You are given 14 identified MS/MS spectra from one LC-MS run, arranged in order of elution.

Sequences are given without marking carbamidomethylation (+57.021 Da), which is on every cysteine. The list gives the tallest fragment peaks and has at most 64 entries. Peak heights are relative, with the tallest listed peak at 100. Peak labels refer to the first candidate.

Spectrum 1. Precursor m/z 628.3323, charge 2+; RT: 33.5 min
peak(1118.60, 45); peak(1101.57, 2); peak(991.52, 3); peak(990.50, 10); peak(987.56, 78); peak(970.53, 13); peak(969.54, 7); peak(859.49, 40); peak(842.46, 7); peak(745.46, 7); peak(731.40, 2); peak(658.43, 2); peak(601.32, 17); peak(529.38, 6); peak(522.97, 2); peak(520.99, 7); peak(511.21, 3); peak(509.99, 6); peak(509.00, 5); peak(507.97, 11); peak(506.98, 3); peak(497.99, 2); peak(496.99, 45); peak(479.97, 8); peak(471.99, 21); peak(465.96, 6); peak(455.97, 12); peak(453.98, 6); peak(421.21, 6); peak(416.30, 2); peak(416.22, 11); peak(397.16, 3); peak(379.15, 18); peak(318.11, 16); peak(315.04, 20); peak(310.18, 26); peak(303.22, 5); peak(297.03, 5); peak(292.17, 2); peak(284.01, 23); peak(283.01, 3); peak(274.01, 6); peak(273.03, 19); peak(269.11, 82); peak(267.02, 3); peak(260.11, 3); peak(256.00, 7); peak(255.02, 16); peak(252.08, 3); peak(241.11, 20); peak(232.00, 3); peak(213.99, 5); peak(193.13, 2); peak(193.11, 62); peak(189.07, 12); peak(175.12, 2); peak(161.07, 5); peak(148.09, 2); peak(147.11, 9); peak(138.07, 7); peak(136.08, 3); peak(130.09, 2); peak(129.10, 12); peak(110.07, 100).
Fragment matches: y1 147.11, y2 303.22, y3 416.30, y4 529.38, y5 658.43, y6 745.46, y7 859.49, y8 987.56, y9 1118.60, b2 269.11, b3 397.16, b4 511.21, y1-H2O 129.10, y1-NH3 130.09, y7-NH3 842.46, y8-H2O 969.54, y8-NH3 970.53, y9-NH3 1101.57, b3-H2O 379.15, a2 241.11, internal MQ 260.11, Imm-H 110.07
Call: HMQNSEIIRK, 99%
Molecular formula: C52H90N18O16S | Calculated monoisotopic mass: 1254.6503 Da | Cleavages seen: 9 of 9 | Protein: Cohesin subunit SA-2 (STAG2, Q8N3U4) | Observed mass: 1254.650 Da

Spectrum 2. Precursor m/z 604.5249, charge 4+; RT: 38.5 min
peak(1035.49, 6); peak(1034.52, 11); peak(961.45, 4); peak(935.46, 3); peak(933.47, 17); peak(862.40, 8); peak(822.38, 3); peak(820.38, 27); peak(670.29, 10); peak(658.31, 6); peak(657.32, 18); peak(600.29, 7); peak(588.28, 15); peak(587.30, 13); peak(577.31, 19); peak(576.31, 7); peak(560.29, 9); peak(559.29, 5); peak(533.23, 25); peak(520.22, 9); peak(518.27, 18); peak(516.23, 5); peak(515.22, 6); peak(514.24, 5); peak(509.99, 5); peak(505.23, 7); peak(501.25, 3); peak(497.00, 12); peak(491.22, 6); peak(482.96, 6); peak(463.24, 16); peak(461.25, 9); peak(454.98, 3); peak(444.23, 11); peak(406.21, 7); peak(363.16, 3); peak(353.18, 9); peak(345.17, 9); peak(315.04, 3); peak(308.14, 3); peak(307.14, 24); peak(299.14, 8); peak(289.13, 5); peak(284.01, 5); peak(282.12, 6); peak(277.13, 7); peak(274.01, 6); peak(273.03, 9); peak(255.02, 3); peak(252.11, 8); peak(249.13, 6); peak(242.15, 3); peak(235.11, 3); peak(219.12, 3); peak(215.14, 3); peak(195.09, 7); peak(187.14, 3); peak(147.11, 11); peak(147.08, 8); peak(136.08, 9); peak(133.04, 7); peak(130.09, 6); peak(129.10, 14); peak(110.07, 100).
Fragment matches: y1 147.11, y2 307.14, y3 406.21, y4 463.24, y5 600.29, y6 657.32, y7 820.38, y8 933.47, y9 1034.52, b5 533.23, b6 670.29, b9²⁺ 515.22, y1-H2O 129.10, y1-NH3 130.09, internal TL-CO 187.14, internal GH 195.09, internal TL 215.14, Imm-H 110.07, Imm-C(cam) 133.04, Imm-Y 136.08
Call: RDSSSHEETGASHTLYGHGVCK, 99%
Molecular formula: C98H151N33O37S | Calculated monoisotopic mass: 2414.0669 Da | Cleavages seen: 12 of 21 | Protein: Forkhead box protein P2 (FOXP2, O15409) | Observed mass: 2414.070 Da

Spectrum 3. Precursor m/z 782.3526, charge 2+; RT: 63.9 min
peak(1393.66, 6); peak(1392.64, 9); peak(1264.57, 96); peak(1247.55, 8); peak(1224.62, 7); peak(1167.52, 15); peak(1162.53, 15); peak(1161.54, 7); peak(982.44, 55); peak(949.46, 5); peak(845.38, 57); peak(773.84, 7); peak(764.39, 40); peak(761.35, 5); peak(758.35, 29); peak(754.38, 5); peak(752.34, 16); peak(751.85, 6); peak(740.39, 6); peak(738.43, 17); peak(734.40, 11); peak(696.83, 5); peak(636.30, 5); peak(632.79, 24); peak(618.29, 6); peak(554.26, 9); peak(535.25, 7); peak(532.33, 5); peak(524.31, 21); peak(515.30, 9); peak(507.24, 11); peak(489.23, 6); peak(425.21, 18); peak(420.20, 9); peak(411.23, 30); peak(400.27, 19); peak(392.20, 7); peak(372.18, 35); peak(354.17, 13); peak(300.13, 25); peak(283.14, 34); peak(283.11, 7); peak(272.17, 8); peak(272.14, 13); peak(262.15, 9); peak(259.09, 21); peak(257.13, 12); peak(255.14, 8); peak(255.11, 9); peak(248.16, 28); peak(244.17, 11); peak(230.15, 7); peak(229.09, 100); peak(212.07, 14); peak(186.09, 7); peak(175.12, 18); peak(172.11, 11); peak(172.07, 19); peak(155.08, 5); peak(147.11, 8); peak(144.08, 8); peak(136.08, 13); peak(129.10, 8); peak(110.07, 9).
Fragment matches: y1 175.12, y2 262.15, y3 425.21, y4 554.26, y6 758.35, y7 845.38, y8 982.44, y10 1167.52, y11 1264.57, y11²⁺ 632.79, y13 1392.64, b1 172.07, b2 229.09, b3 300.13, y11-NH3 1247.55, b2-NH3 212.07, b3-NH3 283.11, a1 144.08, a3 272.14, precursor-NH3²⁺ 773.84, internal PG 155.08, internal GQ 186.09, internal PGQ 283.14, internal PGQH 420.20, Imm-H 110.07, Imm-Y 136.08
Call: [Carbamyl]-QGAPGQHSGFEYSR, 99%
Molecular formula: C66H94N22O23 | Calculated monoisotopic mass: 1562.6862 Da | Cleavages seen: 11 of 13 | Protein: Cystathionine gamma-lyase (CTH, P32929) | Observed mass: 1562.691 Da

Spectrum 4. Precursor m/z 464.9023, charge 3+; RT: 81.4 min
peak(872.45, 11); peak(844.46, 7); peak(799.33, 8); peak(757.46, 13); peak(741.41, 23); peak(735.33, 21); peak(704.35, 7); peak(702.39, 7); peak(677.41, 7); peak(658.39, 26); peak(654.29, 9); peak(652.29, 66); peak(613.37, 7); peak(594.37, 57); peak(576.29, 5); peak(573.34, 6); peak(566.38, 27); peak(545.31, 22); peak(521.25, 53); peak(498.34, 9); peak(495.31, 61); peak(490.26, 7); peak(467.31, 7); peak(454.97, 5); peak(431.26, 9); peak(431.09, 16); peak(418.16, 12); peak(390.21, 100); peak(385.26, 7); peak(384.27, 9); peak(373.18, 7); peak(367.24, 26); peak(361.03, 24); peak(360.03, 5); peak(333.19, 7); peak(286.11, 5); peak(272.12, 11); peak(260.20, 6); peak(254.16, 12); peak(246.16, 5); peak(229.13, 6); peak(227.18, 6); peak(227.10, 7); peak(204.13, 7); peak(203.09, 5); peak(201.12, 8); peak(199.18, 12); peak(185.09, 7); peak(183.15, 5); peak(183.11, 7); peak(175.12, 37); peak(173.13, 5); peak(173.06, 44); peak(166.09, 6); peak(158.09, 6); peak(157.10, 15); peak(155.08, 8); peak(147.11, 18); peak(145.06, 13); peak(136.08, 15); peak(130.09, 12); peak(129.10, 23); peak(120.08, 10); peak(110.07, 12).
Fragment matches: y1 175.12, y2 246.16, y3 333.19, y4 390.21, y5 521.25, y6 652.29, y7 799.33, b2 254.16, b3 367.24, b4 495.31, b5 594.37, b6 741.41, b7 872.45, y1-NH3 158.09, y2-NH3 229.13, y4-NH3 373.18, y7-CH4SO 735.33, b6-CH4SO 677.41, a4 467.31, a5 566.38, a7 844.46, internal GS 145.06
Call: RPIQVM[Oxidation]MMGSAR, 99%
Molecular formula: C56H101N19O16S3 | Calculated monoisotopic mass: 1391.6836 Da | Cleavages seen: 10 of 11 | Protein: Cyclin-dependent kinase inhibitor 2A (CDKN2A, P42771) | Observed mass: 1391.685 Da

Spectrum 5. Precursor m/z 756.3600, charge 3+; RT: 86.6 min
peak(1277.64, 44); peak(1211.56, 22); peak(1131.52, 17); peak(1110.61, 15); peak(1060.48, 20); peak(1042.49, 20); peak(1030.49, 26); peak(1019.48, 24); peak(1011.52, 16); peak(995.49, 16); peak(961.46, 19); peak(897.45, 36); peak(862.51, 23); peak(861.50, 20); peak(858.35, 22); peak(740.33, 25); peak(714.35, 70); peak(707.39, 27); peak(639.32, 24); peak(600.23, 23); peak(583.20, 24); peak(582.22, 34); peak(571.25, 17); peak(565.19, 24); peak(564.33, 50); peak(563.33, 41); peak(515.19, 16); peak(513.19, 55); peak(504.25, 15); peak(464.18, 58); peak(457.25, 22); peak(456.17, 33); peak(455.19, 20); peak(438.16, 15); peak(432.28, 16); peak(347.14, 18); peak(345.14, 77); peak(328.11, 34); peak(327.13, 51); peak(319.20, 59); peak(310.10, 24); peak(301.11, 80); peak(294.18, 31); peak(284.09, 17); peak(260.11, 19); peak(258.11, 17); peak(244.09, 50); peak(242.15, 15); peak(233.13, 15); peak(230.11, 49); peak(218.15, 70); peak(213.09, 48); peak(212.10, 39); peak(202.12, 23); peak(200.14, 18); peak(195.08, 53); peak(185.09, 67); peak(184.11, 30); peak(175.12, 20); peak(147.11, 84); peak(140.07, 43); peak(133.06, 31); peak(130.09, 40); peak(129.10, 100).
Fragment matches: y1 147.11, y2 218.15, y3 319.20, y4 432.28, y7 707.39, y12 1277.64, y12²⁺ 639.32, y17²⁺ 897.45, y18²⁺ 961.46, b2 230.11, b3 345.14, b20²⁺ 1060.48, y1-H2O 129.10, y1-NH3 130.09, y2-H2O 200.14, b2-H2O 212.10, b2-NH3 213.09, b3-H2O 327.13, b3-NH3 328.11, b4-H2O 455.19, b4-NH3 456.17, b5-NH3 513.19, b6-NH3 600.23, b8-H2O 858.35, a2 202.12, internal PS 185.09, internal QI 242.15, internal DQ 244.09, internal MQ 260.11, internal DQG 301.11, internal SMQ 347.14, internal PSRDD 571.25
Call: QTDQGSMQIPSRDDSTSLTAK selected as M+1, 90%
Molecular formula: C90H152N28O38S | Calculated monoisotopic mass: 2265.0543 Da | Cleavages seen: 9 of 20 | Protein: Myomegalin (PDE4DIP, Q5VU43) | Observed mass: 2266.058 Da (M+1 peak)

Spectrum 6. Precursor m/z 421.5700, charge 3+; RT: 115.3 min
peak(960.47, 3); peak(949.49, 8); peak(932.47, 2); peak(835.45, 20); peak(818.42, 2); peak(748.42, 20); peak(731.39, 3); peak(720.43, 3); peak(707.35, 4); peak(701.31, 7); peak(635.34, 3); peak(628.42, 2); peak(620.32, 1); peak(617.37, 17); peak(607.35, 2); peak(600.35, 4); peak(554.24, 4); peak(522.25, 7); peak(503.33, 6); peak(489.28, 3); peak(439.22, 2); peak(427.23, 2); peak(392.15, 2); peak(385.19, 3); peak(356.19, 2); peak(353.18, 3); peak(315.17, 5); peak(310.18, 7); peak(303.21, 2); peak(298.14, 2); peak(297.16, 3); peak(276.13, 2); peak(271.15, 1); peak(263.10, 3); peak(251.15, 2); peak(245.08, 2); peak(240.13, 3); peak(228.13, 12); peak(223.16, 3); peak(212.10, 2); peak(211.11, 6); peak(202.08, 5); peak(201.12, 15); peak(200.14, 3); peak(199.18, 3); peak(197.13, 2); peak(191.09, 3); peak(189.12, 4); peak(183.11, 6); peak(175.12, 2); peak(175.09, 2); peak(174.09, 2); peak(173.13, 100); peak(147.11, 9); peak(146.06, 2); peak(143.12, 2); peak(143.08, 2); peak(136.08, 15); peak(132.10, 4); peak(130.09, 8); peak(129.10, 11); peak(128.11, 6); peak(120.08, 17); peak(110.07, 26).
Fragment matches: y1 147.11, y2 303.21, y4 503.33, y5 617.37, y6 748.42, y7 835.45, y8 949.49, b2 201.12, y1-H2O 129.10, y1-NH3 130.09, y3-NH3²⁺ 200.14, y5-NH3 600.35, y6-NH3 731.39, y7-NH3 818.42, y8-NH3 932.47, b2-H2O 183.11, a2 173.13, internal NS-CO 174.09, internal NS 202.08, internal LN 228.13, internal LNS-H2O 297.16, internal LNS 315.17
Call: SILNSMNSLRK, 99%
Molecular formula: C52H95N17O17S | Calculated monoisotopic mass: 1261.6813 Da | Cleavages seen: 8 of 10 | Protein: Kelch-like protein 12 (KLHL12, Q53G59) | Observed mass: 1261.688 Da

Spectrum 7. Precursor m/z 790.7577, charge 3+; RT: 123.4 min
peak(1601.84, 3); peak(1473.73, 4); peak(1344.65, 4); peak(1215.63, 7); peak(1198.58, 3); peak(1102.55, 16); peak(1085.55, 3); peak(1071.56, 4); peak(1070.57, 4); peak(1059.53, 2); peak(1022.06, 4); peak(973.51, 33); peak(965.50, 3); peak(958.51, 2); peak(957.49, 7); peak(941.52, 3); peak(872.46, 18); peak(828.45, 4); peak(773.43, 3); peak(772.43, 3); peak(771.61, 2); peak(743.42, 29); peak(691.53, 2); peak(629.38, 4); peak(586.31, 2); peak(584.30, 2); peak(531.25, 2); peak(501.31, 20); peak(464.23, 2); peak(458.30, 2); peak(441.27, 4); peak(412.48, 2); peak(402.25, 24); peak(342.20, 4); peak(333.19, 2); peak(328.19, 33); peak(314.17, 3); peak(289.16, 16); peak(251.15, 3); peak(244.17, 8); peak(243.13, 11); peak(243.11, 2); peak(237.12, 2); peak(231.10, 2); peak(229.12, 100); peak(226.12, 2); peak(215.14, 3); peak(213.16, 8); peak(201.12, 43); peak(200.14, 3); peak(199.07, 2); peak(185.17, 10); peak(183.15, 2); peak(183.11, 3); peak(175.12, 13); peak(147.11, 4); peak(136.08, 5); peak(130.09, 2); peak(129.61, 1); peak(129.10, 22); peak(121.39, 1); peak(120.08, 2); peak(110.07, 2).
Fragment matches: y1 175.12, y2 289.16, y3 402.25, y4 501.31, y5 629.38, y6 743.42, y7 872.46, y8 973.51, y9 1102.55, y10 1215.63, y12 1473.73, y16²⁺ 965.50, b2 229.12, b3 328.19, b4 441.27, a2 201.12, internal VL-CO 185.17, internal AK 200.14, internal VL 213.16, internal LE-CO 215.14, internal ET 231.10, internal NQ 243.11, internal LE 243.13, internal LEA 314.17, internal EVL 342.20
Call: VEVLEAKKEELETENQVLNR, 99%
Molecular formula: C101H172N28O37 | Calculated monoisotopic mass: 2369.2438 Da | Cleavages seen: 14 of 19 | Protein: Centrosomal protein of 83 kDa (CEP83, Q9Y592) | Observed mass: 2369.251 Da

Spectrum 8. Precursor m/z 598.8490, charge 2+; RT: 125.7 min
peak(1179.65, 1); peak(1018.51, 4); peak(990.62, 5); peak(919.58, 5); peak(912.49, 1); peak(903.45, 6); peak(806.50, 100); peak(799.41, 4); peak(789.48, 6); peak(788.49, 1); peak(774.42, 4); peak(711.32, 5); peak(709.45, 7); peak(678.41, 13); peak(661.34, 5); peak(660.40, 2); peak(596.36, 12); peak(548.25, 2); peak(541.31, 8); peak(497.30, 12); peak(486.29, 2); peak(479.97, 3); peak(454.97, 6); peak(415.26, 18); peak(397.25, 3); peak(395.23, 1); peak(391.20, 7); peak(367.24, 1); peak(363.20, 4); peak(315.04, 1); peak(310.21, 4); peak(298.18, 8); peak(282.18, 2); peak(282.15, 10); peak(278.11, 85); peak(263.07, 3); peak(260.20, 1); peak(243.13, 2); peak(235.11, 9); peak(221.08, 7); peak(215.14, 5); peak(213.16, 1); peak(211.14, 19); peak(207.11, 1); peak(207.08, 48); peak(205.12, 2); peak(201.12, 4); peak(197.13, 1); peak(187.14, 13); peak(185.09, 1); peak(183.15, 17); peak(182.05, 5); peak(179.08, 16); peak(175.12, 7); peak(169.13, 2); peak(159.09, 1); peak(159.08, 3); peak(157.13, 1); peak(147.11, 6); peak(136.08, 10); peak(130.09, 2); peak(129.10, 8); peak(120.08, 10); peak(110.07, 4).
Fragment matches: y1 147.11, y4 497.30, y5 596.36, y6 709.45, y7 806.50, y8 919.58, y9 990.62, b1 207.08, b2 278.11, b3 391.20, y1-H2O 129.10, y1-NH3 130.09, a1 179.08, a3 363.20, internal LP-CO 183.15, internal LP 211.14, internal LV 213.16, internal PLV 310.21, internal PLVG 367.24, internal PLVGHR 660.40, Imm-H 110.07, Imm-Y 136.08
Call: [Carbamyl]-YALPLVGHRK, 99%
Molecular formula: C55H89N17O13 | Calculated monoisotopic mass: 1195.6826 Da | Cleavages seen: 7 of 9 | Protein: Protein disulfide-isomerase A4 (PDIA4, P13667) | Observed mass: 1195.683 Da

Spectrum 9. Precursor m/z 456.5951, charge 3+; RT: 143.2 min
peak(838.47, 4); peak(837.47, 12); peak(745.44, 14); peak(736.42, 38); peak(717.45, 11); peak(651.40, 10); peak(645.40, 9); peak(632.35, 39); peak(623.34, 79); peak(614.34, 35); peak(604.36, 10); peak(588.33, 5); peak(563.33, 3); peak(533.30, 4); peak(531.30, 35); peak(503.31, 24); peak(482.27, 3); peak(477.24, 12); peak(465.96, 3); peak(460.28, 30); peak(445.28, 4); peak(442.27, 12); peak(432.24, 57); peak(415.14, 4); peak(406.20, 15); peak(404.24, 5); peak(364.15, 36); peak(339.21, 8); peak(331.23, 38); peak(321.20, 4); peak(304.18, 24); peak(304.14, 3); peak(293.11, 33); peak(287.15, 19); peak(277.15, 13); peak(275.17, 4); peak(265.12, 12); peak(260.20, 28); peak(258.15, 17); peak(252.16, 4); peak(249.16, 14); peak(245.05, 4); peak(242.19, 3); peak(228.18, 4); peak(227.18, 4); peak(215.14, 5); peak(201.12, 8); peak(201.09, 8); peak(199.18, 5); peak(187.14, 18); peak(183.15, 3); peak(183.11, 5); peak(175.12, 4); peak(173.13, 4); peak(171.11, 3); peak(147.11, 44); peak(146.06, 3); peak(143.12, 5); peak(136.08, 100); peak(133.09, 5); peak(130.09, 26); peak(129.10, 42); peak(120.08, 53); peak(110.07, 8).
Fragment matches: y1 147.11, y2 260.20, y3 331.23, y4 460.28, y5 623.34, y6 736.42, y7 837.47, b2 304.18, b3 432.24, b4 531.30, b5 632.35, b6 745.44, y1-H2O 129.10, y1-NH3 130.09, y2-H2O 242.19, y4-H2O 442.27, b2-NH3 287.15, b5-H2O 614.34, a3 404.24, a4 503.31, a5 604.36, a6 717.45, internal VT-CO 173.13, internal VT-H2O 183.11, internal TL-CO 187.14, internal EA 201.09, internal VT 201.12, internal TL 215.14, internal LY-CO 249.16, internal YE-CO 265.12, internal LY 277.15, internal YE 293.11, internal YEA 364.15, internal LYE 406.20, internal LYEA 477.24, Imm-F 120.08, Imm-Y 136.08
Call: FRQVTLYEALK, 99%
Molecular formula: C64H102N16O17 | Calculated monoisotopic mass: 1366.7609 Da | Cleavages seen: 9 of 10 | Protein: DNA endonuclease RBBP8 (RBBP8, Q99708) | Observed mass: 1366.763 Da

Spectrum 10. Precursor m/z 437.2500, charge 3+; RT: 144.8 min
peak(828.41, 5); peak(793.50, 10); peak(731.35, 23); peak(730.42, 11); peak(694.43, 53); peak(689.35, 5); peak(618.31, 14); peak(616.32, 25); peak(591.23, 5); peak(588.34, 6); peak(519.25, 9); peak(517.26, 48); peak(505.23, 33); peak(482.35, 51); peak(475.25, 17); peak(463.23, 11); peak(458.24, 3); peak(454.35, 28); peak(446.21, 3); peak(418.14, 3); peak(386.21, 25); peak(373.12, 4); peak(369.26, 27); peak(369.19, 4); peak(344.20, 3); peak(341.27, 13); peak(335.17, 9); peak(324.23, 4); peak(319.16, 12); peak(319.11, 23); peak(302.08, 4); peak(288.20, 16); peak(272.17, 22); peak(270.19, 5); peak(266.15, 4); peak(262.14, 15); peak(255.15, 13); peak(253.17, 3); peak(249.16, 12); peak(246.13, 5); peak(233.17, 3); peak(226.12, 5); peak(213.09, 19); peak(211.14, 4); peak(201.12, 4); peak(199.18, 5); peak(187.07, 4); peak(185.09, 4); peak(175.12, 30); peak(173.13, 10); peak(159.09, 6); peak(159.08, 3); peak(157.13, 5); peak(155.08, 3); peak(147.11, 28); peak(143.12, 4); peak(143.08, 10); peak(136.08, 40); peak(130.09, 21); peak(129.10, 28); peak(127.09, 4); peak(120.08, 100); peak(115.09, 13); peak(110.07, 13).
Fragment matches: y1 175.12, y2 272.17, y3 386.21, y4 517.26, y5 616.32, y6 731.35, y7 828.41, b2 270.19, b3 369.26, b4 482.35, b6 694.43, b7 793.50, y2-NH3 255.15, y3-NH3 369.19, b2-NH3 253.17, b2-NH3²⁺ 127.09, b4-NH3²⁺ 233.17, a3 341.27, a4 454.35
Call: RIVLPDVMNPR, 90%
Molecular formula: C57H100N18O15S | Calculated monoisotopic mass: 1308.7336 Da | Cleavages seen: 9 of 10 | Protein: Zinc finger and BTB domain-containing protein 43 (ZBTB43, O43298) | Observed mass: 1308.728 Da

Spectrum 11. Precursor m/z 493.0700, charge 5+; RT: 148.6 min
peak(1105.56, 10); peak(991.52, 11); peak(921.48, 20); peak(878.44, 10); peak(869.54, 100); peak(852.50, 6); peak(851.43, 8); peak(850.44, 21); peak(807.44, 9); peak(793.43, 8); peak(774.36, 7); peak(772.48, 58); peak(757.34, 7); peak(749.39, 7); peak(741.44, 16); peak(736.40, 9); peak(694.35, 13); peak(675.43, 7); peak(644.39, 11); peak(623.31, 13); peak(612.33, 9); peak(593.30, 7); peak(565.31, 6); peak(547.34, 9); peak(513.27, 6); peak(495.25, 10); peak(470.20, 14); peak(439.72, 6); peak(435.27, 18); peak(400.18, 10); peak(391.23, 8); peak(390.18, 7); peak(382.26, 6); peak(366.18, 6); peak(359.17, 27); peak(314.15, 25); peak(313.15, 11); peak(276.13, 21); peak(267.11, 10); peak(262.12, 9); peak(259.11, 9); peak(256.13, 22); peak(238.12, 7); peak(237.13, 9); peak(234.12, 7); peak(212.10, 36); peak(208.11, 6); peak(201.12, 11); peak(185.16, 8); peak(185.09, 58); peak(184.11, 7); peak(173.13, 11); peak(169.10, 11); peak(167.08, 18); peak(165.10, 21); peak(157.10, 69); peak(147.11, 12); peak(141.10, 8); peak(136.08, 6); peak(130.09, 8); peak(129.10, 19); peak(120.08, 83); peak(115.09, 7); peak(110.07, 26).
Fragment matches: y1 147.11, y3 391.23, y4 547.34, y5 675.43, y6 772.48, y7 869.54, y7²⁺ 435.27, b2 185.09, b3 256.13, b4 313.15, b5 400.18, b6 513.27, b7 612.33, b9 878.44, b9²⁺ 439.72, b10 991.52, b11 1105.56, y1-H2O 129.10, y1-NH3 130.09, b2-H2O 167.08, b3-H2O 238.12, b12-NH3²⁺ 593.30, a2 157.10, a9 850.44, internal PA-CO 141.10, internal PA 169.10, internal SI-CO 173.13, internal NP-CO 184.11, internal SI 201.12, internal NP 212.10, internal NF-CO 234.12, internal VH 237.13, internal NF 262.12, internal HE 267.11, internal FQ 276.13, internal PNF 359.17, internal VHE 366.18, internal PKR 382.26, internal NFQ 390.18, Imm-H 110.07, Imm-F 120.08
Call: SPAGSIVHELNPNFQPPKRPFK selected as M+1, 90%
Molecular formula: C113H174N32O30 | Calculated monoisotopic mass: 2459.3074 Da | Cleavages seen: 15 of 21 | Protein: Asparagine--tRNA ligase, cytoplasmic (NARS1, O43776) | Observed mass: 2460.314 Da (M+1 peak)

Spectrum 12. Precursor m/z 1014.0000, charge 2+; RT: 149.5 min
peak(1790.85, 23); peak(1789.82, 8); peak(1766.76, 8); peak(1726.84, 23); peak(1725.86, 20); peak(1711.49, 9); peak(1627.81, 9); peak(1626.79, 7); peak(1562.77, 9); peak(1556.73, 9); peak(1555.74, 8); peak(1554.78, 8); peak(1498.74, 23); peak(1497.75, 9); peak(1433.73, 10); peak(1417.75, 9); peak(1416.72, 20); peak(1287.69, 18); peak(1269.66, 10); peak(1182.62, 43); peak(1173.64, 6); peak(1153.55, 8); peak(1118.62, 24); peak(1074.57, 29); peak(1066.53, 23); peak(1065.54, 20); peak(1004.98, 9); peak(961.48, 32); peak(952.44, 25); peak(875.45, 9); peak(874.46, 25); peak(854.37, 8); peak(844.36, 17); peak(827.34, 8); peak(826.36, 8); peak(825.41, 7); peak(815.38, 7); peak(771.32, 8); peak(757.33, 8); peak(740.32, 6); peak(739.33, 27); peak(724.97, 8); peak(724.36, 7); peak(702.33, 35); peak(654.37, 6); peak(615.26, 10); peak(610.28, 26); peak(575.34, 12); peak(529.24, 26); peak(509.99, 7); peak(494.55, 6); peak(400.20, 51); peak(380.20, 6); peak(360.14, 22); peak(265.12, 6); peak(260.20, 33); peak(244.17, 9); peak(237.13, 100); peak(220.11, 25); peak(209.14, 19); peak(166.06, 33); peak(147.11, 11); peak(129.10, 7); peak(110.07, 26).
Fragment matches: y1 147.11, y2 260.20, y5 575.34, y8 874.46, y9 961.48, y10 1074.57, y11 1173.64, y12 1287.69, y13 1416.72, b3 360.14, b5 610.28, b6 739.33, b8 952.44, b9 1065.54, y1-H2O 129.10, y12-H2O 1269.66, internal EIH 380.20, internal PSDLSD 615.26, Imm-H 110.07
Call: TEEIHENVISPSDLSDIK selected as M+1, 90%
Molecular formula: C86H140N22O34 | Calculated monoisotopic mass: 2024.9902 Da | Cleavages seen: 10 of 17 | Protein: Alpha-2-macroglobulin receptor-associated protein (LRPAP1, P30533) | Observed mass: 2025.985 Da (M+1 peak)

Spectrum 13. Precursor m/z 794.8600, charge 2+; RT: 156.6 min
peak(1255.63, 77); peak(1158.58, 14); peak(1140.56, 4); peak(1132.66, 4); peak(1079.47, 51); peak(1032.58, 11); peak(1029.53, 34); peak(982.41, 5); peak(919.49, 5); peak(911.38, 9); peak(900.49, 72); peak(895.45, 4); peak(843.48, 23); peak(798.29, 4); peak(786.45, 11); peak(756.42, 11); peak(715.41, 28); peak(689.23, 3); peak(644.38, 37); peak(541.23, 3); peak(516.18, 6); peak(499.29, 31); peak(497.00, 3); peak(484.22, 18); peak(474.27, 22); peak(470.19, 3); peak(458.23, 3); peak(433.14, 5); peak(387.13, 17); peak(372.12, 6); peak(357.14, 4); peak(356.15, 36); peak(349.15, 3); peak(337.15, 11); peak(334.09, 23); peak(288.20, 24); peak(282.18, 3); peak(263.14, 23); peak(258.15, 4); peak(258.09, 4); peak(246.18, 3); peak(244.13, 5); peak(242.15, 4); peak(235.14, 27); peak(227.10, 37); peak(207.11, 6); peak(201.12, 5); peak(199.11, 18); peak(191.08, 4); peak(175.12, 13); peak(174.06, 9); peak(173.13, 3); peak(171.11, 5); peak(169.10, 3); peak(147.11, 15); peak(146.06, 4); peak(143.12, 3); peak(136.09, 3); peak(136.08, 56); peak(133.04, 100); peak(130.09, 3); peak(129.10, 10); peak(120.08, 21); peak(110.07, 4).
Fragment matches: y1 175.12, y2 288.20, y4 474.27, y6 644.38, y7 715.41, y8 786.45, y9 843.48, y10 900.49, y11 1029.53, y12 1158.58, y13 1255.63, b1 174.06, b2 334.09, b5 689.23, y12-H2O 1140.56, a1 146.06, internal AGL 242.15, internal PEE 356.15, internal CPE 387.13, internal PEEGG 470.19, internal CPEE 516.18, Imm-C(cam) 133.04
Call: [Acetyl]-MCPEEGGAAGLGELR, 99%
Molecular formula: C64H105N19O24S2 | Calculated monoisotopic mass: 1587.7021 Da | Cleavages seen: 12 of 14 | Protein: Chromatin remodeling regulator CECR2 (CECR2, Q9BXF3) | Observed mass: 1587.705 Da

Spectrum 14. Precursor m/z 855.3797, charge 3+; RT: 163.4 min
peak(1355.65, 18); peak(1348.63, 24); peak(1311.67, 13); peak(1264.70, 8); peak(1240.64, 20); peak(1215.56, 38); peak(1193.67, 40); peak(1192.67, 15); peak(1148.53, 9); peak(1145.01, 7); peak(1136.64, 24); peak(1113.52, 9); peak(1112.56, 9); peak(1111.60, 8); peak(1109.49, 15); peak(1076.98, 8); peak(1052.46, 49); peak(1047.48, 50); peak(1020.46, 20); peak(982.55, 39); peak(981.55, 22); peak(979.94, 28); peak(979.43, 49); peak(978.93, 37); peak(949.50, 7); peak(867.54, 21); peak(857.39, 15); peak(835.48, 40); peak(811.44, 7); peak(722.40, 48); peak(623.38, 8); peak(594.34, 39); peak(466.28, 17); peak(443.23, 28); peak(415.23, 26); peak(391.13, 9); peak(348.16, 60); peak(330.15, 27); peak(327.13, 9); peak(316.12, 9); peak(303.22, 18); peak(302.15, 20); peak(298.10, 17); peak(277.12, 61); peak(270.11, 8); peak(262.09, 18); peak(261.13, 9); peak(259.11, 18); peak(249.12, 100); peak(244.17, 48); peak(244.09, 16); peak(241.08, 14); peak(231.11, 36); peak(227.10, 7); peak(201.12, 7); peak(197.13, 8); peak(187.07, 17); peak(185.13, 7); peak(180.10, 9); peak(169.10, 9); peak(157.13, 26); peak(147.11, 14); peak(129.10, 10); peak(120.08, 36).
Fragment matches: y1 147.11, y2 303.22, y3 466.28, y4 594.34, y5 722.40, y6 835.48, y7 982.55, y8 1111.60, y9 1240.64, y10 1355.65, y13²⁺ 857.39, y15²⁺ 978.93, y16²⁺ 1052.46, b2 277.12, b3 348.16, y1-H2O 129.10, y16-CH4SO²⁺ 1020.46, b2-H2O 259.11, b3-H2O 330.15, b4-H2O 443.23, a2 249.12, internal AI-CO 157.13, internal AI 185.13, internal NE 244.09, internal IM[Oxidation] 261.13, internal M[Oxidation]N 262.09, internal M[Oxidation]NE 391.13, Imm-F 120.08, y15²⁺ M+1 979.43
Call: EFAIM[Oxidation]NEDQDDEEFLQQYRK, 99%
Molecular formula: C110H162N28O41S | Calculated monoisotopic mass: 2563.1173 Da | Cleavages seen: 15 of 19 | Protein: Phosducin-like protein (PDCL, Q13371) | Observed mass: 2563.117 Da

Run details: In terms of species, the sample is from Homo sapiens. Conditions of this sample: strain: HEK293T; material: cells; method: Q Exactive, data-dependent MS/MS. Enzyme used for proteolysis: trypsin. Fragmentation mode: HCD.